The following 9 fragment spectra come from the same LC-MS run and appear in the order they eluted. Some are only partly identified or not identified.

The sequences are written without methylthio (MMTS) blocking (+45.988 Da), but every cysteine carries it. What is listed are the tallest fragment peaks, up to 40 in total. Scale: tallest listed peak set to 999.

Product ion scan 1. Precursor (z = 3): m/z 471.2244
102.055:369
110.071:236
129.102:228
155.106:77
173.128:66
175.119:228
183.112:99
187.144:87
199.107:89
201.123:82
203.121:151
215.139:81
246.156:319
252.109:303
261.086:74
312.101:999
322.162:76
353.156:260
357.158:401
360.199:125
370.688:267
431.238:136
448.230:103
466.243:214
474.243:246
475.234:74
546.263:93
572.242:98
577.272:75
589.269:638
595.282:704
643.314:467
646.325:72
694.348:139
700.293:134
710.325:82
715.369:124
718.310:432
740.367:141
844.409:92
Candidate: HNTLEVEN[+0.9840]NNAR
Confidence: 85%
Lower-ranked matches: HNTLEVENN[+0.9840]NAR (prob. 10%)
The doubt is over which residue is modified.
Elemental formula: C56H90N20O23
Mass error: +1.8 ppm
Species: Saccharomyces cerevisiae
Observed mass: 1410.651 Da
Fragment assignments for the first candidate: 102.055 (E immonium); 110.071 (H immonium); 175.119 (y1); 187.144 (internal-TL-CO); 215.139 (internal-TL); 246.156 (y2); 252.109 (b2); 353.156 (b3); 360.199 (y3); 448.230 (b4-H2O); 466.243 (b4); 474.243 (y4); 572.242 (y5-NH3); 577.272 (b5-H2O); 589.269 (y5); 595.282 (b5); 694.348 (b6); 700.293 (y6-H2O); 718.310 (y6)

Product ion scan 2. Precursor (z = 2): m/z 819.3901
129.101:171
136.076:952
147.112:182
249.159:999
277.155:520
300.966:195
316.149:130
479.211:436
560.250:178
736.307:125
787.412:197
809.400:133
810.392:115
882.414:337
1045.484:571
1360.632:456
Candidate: IYSDIYDDDKVYK picked at isotope +1
Confidence: 90%
Lower-ranked matches: n/a
Elemental formula: C75H109N15O26
Species: Saccharomyces cerevisiae
Observed mass: 1636.766 Da (M+1 peak)
Fragment assignments: 129.101 (y1-H2O); 136.076 (Y immonium); 147.112 (y1); 249.159 (a2); 277.155 (b2); 316.149 (internal-SDI); 479.211 (b4); 810.392 (parent-NH3++); 882.414 (y7); 1045.484 (y8); 1360.632 (y11)

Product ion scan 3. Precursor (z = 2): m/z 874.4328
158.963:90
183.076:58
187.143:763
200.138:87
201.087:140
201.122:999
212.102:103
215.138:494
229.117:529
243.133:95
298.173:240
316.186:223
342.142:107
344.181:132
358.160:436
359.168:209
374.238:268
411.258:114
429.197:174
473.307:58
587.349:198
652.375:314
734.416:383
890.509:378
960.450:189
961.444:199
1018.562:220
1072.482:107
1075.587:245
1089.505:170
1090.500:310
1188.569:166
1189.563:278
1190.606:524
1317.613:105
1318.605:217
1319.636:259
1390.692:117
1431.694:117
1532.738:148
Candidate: DIEAEN[+0.9840]GGAGVFNVNLK
Confidence: 99%
Lower-ranked matches: n/a
Elemental formula: C75H118N20O28
Mass error: +4.9 ppm
Species: Saccharomyces cerevisiae
Observed mass: 1746.851 Da
Fragment assignments: 183.076 (internal-EA-H2O); 201.087 (internal-EA); 201.122 (a2); 215.138 (internal-IE-CO); 229.117 (b2); 243.133 (internal-IE); 358.160 (b3); 374.238 (y3); 429.197 (b4); 473.307 (y4); 587.349 (y5); 734.416 (y6); 890.509 (y8); 1018.562 (y10); 1075.587 (y11); 1190.606 (y12); 1390.692 (y14)

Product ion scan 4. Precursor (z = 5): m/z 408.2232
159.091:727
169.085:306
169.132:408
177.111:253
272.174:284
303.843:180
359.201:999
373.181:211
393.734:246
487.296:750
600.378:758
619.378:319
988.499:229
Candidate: IDKFHSIM[+15.9949]LFWLKPSR picked at isotope +3
Confidence: 85%
Lower-ranked matches: none of these (prob. 15%)
Elemental formula: C97H148N24O22S
Observed mass: 2036.080 Da (M+3 peak)
Fragment assignments: 159.091 (W immonium); 359.201 (y3); 393.734 (y6++); 487.296 (y4); 600.378 (y5)

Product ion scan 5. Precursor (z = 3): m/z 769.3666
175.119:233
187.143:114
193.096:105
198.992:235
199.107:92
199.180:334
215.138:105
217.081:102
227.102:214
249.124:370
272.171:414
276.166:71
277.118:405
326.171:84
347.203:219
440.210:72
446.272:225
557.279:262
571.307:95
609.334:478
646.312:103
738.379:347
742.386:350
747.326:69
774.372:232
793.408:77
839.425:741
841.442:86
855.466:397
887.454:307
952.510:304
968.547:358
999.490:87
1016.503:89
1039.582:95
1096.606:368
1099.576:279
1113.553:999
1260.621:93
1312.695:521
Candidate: GYSENPVENSQFLTEYVATR picked at isotope +2
Confidence: 98%
Lower-ranked matches: n/a
Elemental formula: C101H150N26O36
Species: Saccharomyces cerevisiae
Observed mass: 2305.078 Da (M+2 peak)
Fragment assignments: 175.119 (y1); 193.096 (a2); 276.166 (y2); 326.171 (internal-PVE); 347.203 (y3); 446.272 (y4); 609.334 (y5); 738.379 (y6); 747.326 (b7); 839.425 (y7); 952.510 (y8); 1099.576 (y9)

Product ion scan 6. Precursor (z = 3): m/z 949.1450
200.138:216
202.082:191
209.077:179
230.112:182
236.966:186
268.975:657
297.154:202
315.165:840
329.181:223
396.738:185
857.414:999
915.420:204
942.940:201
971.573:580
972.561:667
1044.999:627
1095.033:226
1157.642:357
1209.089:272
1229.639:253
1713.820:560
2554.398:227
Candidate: ISNITQVFIDPDASNPIRESEEEIK picked at isotope +1
Confidence: 60%
Lower-ranked matches: none of these (prob. 40%)
Observed mass: 2844.413 Da (M+1 peak)
Fragment assignments: 202.082 (internal-SN); 230.112 (internal-TQ); 297.154 (b3-H2O); 315.165 (b3); 329.181 (internal-NIT); 857.414 (y15++); 1044.999 (y18++); 1209.089 (y21++); 1229.639 (y10); 1713.820 (y15)

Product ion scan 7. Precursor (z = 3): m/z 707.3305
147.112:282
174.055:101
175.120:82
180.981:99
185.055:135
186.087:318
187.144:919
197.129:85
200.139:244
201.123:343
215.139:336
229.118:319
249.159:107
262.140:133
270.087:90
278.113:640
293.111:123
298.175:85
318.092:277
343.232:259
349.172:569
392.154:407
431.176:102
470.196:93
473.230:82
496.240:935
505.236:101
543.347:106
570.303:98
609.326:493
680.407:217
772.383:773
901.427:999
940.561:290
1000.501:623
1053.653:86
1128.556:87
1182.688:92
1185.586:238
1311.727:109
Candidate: SW[+3.9949]NISDDLGQVEYIFSDK
Confidence: 90%
Lower-ranked matches: n/a
Elemental formula: C94H138N22O34
Mass error: -2.3 ppm
Species: Saccharomyces cerevisiae
Observed mass: 2118.970 Da
Fragment assignments: 147.112 (y1); 186.087 (internal-GQ); 201.123 (internal-IS); 229.118 (internal-DL); 262.140 (y2); 278.113 (b2); 293.111 (internal-EY); 318.092 (internal-SDD); 349.172 (y3); 392.154 (b3); 431.176 (internal-ISDD); 496.240 (y4); 505.236 (b4); 609.326 (y5); 772.383 (y6); 901.427 (y7); 1000.501 (y8); 1128.556 (y9); 1185.586 (y10)

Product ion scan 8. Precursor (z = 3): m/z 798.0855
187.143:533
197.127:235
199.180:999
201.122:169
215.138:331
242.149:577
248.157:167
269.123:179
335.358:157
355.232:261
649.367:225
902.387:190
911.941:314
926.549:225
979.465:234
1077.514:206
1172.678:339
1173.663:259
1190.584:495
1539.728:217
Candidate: LIQLTPSVCSIISDVERNETK picked at isotope +1
Confidence: 90%
Lower-ranked matches: n/a
Elemental formula: C101H175N27O35S2
Species: Saccharomyces cerevisiae
Observed mass: 2391.235 Da (M+1 peak)
Fragment assignments: 187.143 (internal-LT-CO); 197.127 (internal-LT-H2O); 199.180 (a2); 201.122 (internal-SI); 215.138 (internal-LT); 242.149 (internal-IQ); 248.157 (y2); 355.232 (b3); 911.941 (y16++); 1077.514 (y9); 1190.584 (y10); 1539.728 (y13)

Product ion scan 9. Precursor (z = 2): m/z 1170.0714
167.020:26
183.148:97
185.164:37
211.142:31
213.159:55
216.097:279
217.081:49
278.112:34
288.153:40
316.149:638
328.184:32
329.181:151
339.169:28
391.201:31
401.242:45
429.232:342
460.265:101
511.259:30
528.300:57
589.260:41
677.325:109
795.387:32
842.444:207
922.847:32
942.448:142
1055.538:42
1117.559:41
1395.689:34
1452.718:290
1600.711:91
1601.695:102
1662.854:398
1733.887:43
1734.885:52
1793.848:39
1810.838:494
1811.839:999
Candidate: TDVLVPIGCYNFQPAVDWVR picked at isotope +1
Confidence: 90%
Lower-ranked matches: n/a
Elemental formula: C107H160N26O29S2
Species: Saccharomyces cerevisiae
Observed mass: 2338.128 Da (M+1 peak)
Fragment assignments: 217.081 (b2); 288.153 (a3); 316.149 (b3); 328.184 (internal-DVL); 429.232 (b4); 460.265 (y3); 528.300 (b5); 842.444 (y7); 1117.559 (y9); 1600.711 (y13); 1810.838 (y15); 1811.839 (y15 iso1)

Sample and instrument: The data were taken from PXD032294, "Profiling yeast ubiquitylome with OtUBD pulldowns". Taxonomy: Saccharomyces cerevisiae. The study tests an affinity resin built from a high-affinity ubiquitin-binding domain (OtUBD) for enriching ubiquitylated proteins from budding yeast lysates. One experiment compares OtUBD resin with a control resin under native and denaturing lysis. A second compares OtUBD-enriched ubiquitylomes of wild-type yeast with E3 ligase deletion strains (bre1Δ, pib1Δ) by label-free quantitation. Conditions of this sample: material: whole cell lysate, affinity pulldown eluate; medium: YPD; time: mid-exponential phase. For digestion, trypsin was used. MS instrument: Q Exactive.